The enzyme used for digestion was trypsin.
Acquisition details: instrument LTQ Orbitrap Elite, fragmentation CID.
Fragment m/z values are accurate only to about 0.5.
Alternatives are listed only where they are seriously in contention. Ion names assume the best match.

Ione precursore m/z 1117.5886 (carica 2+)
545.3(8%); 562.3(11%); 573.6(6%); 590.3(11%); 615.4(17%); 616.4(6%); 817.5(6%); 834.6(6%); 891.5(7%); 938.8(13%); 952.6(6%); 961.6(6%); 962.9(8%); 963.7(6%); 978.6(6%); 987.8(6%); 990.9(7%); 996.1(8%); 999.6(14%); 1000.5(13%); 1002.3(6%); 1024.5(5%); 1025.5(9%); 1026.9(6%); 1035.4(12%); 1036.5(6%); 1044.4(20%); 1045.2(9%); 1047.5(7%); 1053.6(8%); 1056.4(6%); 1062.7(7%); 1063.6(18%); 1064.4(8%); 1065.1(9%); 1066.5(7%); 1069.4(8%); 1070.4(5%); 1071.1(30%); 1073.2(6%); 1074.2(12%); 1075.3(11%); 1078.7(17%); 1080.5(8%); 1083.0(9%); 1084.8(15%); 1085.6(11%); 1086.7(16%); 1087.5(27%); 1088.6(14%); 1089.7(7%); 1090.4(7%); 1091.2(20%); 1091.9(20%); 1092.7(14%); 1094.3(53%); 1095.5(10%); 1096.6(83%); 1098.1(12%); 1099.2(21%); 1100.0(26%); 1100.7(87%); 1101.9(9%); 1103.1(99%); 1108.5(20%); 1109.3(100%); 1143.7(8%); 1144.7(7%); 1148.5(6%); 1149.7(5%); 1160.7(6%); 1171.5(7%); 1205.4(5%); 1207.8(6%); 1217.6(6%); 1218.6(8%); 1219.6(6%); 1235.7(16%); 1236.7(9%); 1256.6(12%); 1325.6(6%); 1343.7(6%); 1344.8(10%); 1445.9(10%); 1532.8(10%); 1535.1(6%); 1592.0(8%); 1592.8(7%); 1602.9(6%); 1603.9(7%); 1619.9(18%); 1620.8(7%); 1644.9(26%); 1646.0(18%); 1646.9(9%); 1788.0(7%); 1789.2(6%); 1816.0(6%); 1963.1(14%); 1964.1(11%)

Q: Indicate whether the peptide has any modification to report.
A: Nope.

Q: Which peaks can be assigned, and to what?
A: y5 at 615.4; y9 at 999.6; y10 +S at 1086.7; y11 +G at 1143.7; y13 +SL at 1343.7; y16 +PGF at 1644.9; b6 at 590.3; b9 +PGF at 891.5; b10 +S at 978.6; b12 +LG at 1148.5; b13 +S at 1235.7; b15 +PL at 1445.9; b16 +S at 1532.8; b17 +S at 1619.9; b19 +PV at 1816.0; b20 +F at 1963.1; b10-NH3 at 961.6; b13-H2O at 1217.6; b13-NH3 at 1218.6; b17-NH3 at 1602.9; a11 at 1063.6; a13 at 1207.8; a19 at 1788.0; p-H2O^2+ at 1108.5; y5 13C at 616.4; y11 13C at 1144.7; b13-NH3 13C at 1219.6; b13 13C at 1236.7; b17-NH3 13C at 1603.9; b17 13C at 1620.8; y16 13C at 1646.0; b20 13C at 1964.1

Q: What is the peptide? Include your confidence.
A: RTFGGAPGFSLGSPLSSPVFPR
ID confidence: 99%
Competing matches: n/a

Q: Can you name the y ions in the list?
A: y5, y9, y10, y11, y13 and y16.